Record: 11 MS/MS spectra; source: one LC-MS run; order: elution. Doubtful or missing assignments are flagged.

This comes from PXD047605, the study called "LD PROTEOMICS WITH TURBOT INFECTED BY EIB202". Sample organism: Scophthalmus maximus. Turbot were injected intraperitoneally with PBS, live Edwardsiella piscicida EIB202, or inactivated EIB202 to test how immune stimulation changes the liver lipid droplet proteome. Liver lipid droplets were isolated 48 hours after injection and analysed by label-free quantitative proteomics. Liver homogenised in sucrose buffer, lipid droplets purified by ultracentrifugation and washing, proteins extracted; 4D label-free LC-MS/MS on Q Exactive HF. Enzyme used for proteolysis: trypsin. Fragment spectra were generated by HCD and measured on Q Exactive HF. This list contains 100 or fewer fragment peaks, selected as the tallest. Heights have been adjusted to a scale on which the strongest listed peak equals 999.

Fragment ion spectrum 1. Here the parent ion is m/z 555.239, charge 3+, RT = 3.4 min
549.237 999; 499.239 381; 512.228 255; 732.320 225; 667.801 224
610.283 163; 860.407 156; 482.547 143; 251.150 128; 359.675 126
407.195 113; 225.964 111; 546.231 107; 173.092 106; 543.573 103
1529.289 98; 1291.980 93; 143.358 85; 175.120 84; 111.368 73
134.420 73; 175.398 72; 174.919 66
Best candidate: EAEDKDEEEREER (0.99)
Formula: C64H102N20O32
Matched intensity: 57%
Measured neutral mass: 1662.695 Da
Stretches of unproven order: D6-E8, E9-E12
Assigned peaks: 549.24 [p-18^3], 512.23 [y12^3], 732.32 [y11^2], 667.80 [y10^2], 610.28 [y9^2], 359.68 [y5^2], 546.23 [y8^2], 173.09 [a2], 175.12 [y1]

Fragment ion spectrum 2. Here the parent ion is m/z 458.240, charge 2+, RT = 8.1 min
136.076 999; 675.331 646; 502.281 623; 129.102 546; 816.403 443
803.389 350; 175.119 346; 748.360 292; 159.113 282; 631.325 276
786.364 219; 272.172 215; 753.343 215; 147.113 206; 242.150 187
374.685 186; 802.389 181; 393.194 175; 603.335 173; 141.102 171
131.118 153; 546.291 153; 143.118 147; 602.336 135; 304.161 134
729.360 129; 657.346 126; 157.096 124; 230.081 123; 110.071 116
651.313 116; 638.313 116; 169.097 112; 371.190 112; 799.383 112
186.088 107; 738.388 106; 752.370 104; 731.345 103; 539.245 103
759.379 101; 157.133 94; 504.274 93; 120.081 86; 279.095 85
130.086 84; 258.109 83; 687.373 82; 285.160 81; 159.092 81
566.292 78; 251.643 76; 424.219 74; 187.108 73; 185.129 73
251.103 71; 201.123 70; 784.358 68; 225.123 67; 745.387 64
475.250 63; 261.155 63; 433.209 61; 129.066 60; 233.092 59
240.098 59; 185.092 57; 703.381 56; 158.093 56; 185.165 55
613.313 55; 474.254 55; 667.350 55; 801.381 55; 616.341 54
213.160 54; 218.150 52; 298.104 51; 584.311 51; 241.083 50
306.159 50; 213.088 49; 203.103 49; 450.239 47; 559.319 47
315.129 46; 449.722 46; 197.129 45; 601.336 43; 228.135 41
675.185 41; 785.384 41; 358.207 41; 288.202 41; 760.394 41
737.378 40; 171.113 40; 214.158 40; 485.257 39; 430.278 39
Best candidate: VGQEPVMR (0.90)
Formula: C38H66N12O12S
Matched intensity: 25%
Measured neutral mass: 914.465 Da
Stretches of unproven order: P5-V6
Assigned peaks: 502.28 [y4], 129.10 [a2], 816.40 [y7], 175.12 [y1], 631.33 [y5], 157.10 [b2], 371.19 [y6-18^2], 799.38 [y7-17], 759.38 [y6], 285.16 [b3], 251.64 [y4^2], 158.09 [y1-17], 613.31 [y5-18], 306.16 [y2], 315.13 [internal GQE], 449.72 [p-17^2], 485.26 [y4-17]

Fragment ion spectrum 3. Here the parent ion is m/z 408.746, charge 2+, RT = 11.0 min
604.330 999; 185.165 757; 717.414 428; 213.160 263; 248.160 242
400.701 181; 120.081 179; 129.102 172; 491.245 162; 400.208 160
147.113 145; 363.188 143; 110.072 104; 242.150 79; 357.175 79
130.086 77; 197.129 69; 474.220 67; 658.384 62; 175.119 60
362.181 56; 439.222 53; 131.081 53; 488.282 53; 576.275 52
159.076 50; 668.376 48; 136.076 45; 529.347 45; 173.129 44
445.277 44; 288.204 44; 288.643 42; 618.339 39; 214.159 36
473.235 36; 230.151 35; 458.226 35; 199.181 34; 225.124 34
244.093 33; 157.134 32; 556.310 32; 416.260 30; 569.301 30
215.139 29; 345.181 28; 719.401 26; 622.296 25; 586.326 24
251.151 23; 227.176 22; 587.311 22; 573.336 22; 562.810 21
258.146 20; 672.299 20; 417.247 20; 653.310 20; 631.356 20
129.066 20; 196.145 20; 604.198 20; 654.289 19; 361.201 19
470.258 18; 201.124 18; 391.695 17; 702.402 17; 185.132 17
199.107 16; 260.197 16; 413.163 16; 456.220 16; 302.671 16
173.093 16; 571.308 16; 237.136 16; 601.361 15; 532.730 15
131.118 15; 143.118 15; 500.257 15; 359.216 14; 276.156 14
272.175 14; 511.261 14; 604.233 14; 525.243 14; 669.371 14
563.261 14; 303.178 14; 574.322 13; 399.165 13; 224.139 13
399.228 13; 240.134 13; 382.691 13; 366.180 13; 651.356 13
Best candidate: VLLQDTK (0.95)
Formula: C36H65N9O12
Matched intensity: 60%
Measured neutral mass: 815.477 Da
Stretches of unproven order: none
Assigned peaks: 604.33 [y5], 185.17 [a2], 717.41 [y6], 213.16 [b2], 248.16 [y2], 129.10 [y1-18], 491.25 [y4], 147.11 [y1], 363.19 [y3], 242.15 [internal LQ], 357.18 [internal LQD], 130.09 [y1-17], 474.22 [y4-17], 473.24 [y4-18], 230.15 [y2-18], 458.23 [internal LQDT], 199.18 [internal LL-28], 244.09 [internal QD], 345.18 [y3-18], 227.18 [internal LL], 470.26 [internal LLQD], 302.67 [y5^2]
Probably mixed in: VHEQQLAEIR, charge 3, m/z 408.22; its peaks: 175.12 [y1], 237.14 [b2], 288.20 [y2], 366.18 [b3], 417.25 [y3], 488.28 [y4], 622.30 [b5]

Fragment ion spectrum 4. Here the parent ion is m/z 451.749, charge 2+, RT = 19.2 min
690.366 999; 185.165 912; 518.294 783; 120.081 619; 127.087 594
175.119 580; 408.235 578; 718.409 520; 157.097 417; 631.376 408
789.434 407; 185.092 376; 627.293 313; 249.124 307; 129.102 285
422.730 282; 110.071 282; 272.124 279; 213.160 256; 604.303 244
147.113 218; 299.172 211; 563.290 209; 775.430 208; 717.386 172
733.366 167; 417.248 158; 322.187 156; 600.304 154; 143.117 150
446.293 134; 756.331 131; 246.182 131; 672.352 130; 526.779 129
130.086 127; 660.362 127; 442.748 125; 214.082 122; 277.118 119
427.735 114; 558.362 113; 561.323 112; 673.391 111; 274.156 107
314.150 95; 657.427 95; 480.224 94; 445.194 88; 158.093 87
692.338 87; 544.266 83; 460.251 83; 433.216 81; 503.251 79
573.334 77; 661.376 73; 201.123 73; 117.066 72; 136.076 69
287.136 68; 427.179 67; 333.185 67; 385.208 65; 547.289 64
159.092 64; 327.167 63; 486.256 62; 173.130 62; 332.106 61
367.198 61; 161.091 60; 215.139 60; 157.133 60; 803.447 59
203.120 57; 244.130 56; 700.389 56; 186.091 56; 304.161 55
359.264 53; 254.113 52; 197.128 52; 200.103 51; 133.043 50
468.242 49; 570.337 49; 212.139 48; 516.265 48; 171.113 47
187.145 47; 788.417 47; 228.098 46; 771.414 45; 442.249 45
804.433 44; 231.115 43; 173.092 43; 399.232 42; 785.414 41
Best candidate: SPTVTLER (0.90)
Formula: C38H67N11O14
Matched intensity: 24%
Measured neutral mass: 901.483 Da
Stretches of unproven order: T3-V4
Assigned peaks: 518.29 [y4], 175.12 [y1], 408.24 [y7^2], 718.41 [y6], 157.10 [a2], 185.09 [b2], 417.25 [y3], 442.75 [p-18^2], 158.09 [y1-17], 287.14 [y2-17], 385.21 [b4], 486.26 [b5], 367.20 [b4-18], 304.16 [y2], 468.24 [b5-18], 399.23 [y3-18]
Probably mixed in: LVEDSLVK, charge 2, m/z 451.76; its peaks: 147.11 [y1], 213.16 [b2], 246.18 [y2], 359.26 [y3], 561.32 [y5], 690.37 [y6], 789.43 [y7]

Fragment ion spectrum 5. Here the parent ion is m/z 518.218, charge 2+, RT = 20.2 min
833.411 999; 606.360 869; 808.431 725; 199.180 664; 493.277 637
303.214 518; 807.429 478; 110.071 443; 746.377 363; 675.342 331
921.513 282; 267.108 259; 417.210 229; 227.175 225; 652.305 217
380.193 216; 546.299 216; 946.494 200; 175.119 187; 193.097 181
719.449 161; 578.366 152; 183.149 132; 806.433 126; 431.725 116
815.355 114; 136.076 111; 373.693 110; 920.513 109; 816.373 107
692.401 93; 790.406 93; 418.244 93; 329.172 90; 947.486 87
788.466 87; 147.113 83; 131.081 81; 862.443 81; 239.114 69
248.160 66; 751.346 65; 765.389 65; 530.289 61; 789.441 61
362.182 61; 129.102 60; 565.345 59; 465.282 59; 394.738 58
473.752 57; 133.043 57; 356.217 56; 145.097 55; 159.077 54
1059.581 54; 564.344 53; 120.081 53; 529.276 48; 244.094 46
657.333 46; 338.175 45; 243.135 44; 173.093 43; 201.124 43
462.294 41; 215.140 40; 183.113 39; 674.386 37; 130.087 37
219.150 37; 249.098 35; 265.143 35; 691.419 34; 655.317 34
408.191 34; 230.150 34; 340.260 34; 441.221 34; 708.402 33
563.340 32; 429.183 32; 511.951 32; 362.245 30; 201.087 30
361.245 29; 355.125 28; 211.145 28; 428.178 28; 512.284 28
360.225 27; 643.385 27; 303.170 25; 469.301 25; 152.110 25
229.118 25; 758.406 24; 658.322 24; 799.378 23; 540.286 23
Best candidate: GYC[Carbamidomethyl]DVFM[Oxidation]K (0.70)
Measured neutral mass: 1034.421 Da
Assigned peaks: 193.10 [a2], 815.36 [y6], 136.08 [imm. Y], 147.11 [y1], 751.35 [y6-64], 129.10 [y1-18], 133.04 [imm. C(cam)], 120.08 [imm. F], 130.09 [y1-17], 655.32 [y5], 230.15 [y2-64], 441.22 [y3], 540.29 [y4]
Probably mixed in: HEILLISAEQDKR, charge 3, m/z 517.95; its peaks: 175.12 [y1], 267.11 [b2], 303.21 [y2], 380.19 [b3], 418.24 [y3], 493.28 [b4], 719.45 [b6], 1059.58 [y9]

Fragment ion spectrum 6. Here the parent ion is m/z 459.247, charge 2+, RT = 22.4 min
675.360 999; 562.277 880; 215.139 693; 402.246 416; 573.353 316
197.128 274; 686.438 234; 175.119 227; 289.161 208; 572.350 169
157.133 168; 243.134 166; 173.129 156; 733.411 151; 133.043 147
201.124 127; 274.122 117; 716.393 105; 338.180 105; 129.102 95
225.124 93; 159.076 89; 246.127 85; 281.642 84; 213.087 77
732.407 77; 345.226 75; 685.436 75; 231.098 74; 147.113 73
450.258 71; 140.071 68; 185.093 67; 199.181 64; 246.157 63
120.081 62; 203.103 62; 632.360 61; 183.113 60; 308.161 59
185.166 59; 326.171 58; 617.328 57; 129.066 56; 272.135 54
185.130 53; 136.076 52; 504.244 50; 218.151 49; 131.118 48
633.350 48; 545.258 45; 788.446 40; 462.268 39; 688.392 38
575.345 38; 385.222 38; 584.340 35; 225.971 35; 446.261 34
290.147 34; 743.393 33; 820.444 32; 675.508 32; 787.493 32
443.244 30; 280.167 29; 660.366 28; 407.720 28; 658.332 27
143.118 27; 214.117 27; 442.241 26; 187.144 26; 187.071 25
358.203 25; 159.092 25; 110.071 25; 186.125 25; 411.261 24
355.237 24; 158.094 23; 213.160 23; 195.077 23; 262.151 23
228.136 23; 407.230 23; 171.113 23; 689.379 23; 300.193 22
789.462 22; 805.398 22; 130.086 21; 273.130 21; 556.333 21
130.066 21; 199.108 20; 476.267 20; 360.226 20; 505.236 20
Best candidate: EILC[Carbamidomethyl]INR (0.98)
Formula: C38H68N12O12S
Matched intensity: 48%
Measured neutral mass: 916.479 Da
Stretches of unproven order: none
Assigned peaks: 675.36 [y5], 562.28 [y4], 215.14 [a2], 402.25 [y3], 175.12 [y1], 289.16 [y2], 243.13 [b2], 133.04 [imm. C(cam)], 274.12 [internal LC[Carbamidomethyl]], 225.12 [b2-18], 246.13 [internal LC[Carbamidomethyl]-28], 281.64 [y4^2], 272.14 [y2-17], 788.45 [y6], 385.22 [y3-17], 658.33 [y5-17], 158.09 [y1-17], 228.14 [internal IN], 273.13 [y4-17^2]

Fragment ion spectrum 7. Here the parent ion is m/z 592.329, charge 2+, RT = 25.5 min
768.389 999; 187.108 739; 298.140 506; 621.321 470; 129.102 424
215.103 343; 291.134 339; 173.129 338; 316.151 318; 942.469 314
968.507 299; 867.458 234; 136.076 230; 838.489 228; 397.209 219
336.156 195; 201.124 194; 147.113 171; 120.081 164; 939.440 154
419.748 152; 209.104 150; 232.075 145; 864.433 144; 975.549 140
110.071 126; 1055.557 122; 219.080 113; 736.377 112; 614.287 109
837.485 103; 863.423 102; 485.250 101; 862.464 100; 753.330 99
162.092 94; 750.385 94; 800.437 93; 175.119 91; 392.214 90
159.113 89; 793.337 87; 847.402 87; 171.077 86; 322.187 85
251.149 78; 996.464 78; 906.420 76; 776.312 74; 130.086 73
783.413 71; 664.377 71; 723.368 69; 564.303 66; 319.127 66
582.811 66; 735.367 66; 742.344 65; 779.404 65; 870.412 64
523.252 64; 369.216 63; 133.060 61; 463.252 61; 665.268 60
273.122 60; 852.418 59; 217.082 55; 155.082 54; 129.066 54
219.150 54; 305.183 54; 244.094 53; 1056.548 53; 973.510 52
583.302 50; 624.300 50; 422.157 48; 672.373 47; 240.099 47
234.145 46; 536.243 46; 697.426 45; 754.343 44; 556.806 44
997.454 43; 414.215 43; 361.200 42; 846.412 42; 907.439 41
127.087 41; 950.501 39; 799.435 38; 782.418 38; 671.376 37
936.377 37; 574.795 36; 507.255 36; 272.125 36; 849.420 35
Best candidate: KIYDFTIQR (0.85)
Formula: C55H86N14O15
Matched intensity: 17%
Measured neutral mass: 1182.643 Da
Stretches of unproven order: F5-T6, I7-Q8
Assigned peaks: 768.39 [b6], 942.47 [y7], 136.08 [imm. Y], 120.08 [imm. F], 1055.56 [y8], 750.39 [b6-18], 175.12 [y1], 664.38 [y5], 779.40 [y6]
Probably mixed in: HLYAEQQLQEMEEK, charge 3, m/z 592.61; its peaks: 147.11 [y1], 251.15 [b2], 414.22 [b3], 485.25 [b4], 793.34 [y6], 870.41 [b7], 906.42 [y7]

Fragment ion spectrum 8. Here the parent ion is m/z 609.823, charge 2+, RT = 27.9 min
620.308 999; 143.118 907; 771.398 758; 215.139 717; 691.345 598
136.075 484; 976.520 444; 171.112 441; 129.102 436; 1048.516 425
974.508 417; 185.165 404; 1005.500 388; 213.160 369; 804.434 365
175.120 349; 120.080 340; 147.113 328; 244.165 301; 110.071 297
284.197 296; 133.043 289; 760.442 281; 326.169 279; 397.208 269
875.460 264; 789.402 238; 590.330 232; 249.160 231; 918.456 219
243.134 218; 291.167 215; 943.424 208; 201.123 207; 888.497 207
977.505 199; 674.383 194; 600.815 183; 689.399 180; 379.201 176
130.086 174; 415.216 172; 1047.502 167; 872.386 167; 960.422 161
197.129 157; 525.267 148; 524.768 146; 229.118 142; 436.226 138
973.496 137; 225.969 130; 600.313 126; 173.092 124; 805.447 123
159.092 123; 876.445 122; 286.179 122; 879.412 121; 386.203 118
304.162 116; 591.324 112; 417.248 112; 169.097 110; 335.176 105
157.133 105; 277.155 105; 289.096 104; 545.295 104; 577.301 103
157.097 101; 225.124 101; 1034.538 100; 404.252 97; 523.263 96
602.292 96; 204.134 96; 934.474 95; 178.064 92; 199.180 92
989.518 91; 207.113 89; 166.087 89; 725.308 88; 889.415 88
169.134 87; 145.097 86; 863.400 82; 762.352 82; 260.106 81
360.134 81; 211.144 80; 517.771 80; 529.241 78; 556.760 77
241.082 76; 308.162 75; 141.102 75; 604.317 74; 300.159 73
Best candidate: AVC[Carbamidomethyl]QAVWIGSK (0.90)
Formula: C54H87N15O15S
Matched intensity: 23%
Taxon: Scophthalmus maximus
Measured neutral mass: 1217.631 Da
Stretches of unproven order: A1-V2, G9-S10
Assigned peaks: 143.12 [a2], 171.11 [b2], 129.10 [y1-18], 1048.52 [y9], 147.11 [y1], 133.04 [imm. C(cam)], 760.44 [y7], 590.33 [y5], 291.17 [y3], 888.50 [y8], 600.82 [p-18^2], 689.40 [y6], 130.09 [y1-17], 525.27 [y9^2 iso1], 524.77 [y9^2], 159.09 [imm. W], 404.25 [y4]

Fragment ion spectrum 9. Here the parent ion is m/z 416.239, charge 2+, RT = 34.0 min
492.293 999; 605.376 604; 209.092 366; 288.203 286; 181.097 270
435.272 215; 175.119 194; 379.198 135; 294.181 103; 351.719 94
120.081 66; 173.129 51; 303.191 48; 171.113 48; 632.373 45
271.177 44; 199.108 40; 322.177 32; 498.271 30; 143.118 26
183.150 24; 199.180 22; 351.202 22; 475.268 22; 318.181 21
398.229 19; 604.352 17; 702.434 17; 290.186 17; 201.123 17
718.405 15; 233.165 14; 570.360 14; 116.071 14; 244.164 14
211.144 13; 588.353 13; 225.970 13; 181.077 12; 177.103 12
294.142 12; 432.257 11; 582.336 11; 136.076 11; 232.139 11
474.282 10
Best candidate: EPLGFIR (0.98)
Formula: C39H62N10O10
Matched intensity: 81%
Measured neutral mass: 830.463 Da
Stretches of unproven order: none
Assigned peaks: 492.29 [y4], 605.38 [y5], 209.09 [b2-18], 288.20 [y2], 435.27 [y3], 175.12 [y1], 379.20 [b4-18], 351.72 [y6^2], 120.08 [imm. F], 303.19 [y5^2], 171.11 [internal LG], 271.18 [y2-17], 199.11 [a2], 322.18 [b3-18], 143.12 [internal LG-28], 183.15 [internal PL-28], 475.27 [y4-17], 318.18 [internal LGF], 702.43 [y6], 211.14 [internal PL], 588.35 [y5-17], 474.28 [y4-18]

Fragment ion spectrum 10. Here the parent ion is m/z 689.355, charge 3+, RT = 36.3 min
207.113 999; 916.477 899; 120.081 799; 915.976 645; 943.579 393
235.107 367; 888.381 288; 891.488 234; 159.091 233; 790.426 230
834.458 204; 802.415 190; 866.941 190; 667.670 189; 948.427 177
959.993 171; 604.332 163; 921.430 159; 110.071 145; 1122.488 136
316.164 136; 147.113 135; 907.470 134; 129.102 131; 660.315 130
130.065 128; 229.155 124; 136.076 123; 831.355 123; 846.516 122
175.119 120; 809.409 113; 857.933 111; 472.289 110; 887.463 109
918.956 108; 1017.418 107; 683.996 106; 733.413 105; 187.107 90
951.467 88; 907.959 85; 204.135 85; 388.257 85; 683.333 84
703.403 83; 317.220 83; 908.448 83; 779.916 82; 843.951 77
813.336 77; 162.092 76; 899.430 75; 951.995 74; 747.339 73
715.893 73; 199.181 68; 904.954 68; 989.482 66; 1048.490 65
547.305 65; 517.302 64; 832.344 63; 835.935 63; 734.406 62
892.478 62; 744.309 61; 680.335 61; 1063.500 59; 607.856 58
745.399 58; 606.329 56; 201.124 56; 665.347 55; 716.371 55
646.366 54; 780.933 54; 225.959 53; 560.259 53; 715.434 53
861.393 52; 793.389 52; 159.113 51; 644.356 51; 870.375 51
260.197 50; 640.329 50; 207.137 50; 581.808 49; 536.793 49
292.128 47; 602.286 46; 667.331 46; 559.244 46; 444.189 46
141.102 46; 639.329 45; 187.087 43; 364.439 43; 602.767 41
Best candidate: unknown
Measured neutral mass: 2065.043 Da

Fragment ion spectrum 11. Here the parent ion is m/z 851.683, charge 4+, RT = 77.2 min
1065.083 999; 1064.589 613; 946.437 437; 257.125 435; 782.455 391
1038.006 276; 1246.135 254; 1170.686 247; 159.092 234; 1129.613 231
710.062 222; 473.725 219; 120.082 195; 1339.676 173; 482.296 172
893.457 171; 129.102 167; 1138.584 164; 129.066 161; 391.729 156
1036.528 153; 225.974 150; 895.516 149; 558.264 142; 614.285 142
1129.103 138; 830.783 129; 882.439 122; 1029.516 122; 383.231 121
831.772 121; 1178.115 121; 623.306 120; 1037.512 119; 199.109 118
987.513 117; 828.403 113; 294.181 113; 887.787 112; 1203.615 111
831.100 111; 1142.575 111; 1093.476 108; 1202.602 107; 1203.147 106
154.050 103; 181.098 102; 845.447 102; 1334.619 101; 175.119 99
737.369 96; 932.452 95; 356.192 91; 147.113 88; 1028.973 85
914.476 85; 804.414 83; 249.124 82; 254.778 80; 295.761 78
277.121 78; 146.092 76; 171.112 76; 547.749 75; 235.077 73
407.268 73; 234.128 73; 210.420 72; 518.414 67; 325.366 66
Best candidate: GAQVEEIWSM[Oxidation]EPENFDNLKPVHGLIFLFK (0.90)
Formula: C158H235N37O45S
Matched intensity: 43%
Measured neutral mass: 3402.703 Da
Stretches of unproven order: G1-A2, I7-W8, P12-K19, P20-F26
Assigned peaks: 1065.08 [y18^2 iso1], 1064.59 [y18^2], 257.13 [b3], 1246.14 [y21^2], 1170.69 [y10], 159.09 [imm. W], 1129.61 [y19^2 iso1], 710.06 [y18^3], 120.08 [imm. F], 129.10 [y1-18], 129.07 [b2], 614.29 [b6], 1129.10 [y19^2], 1037.51 [b27^3], 294.18 [y2], 831.10 [y21^3], 1202.60 [y20^2], 356.19 [b4], 147.11 [y1], 407.27 [y3]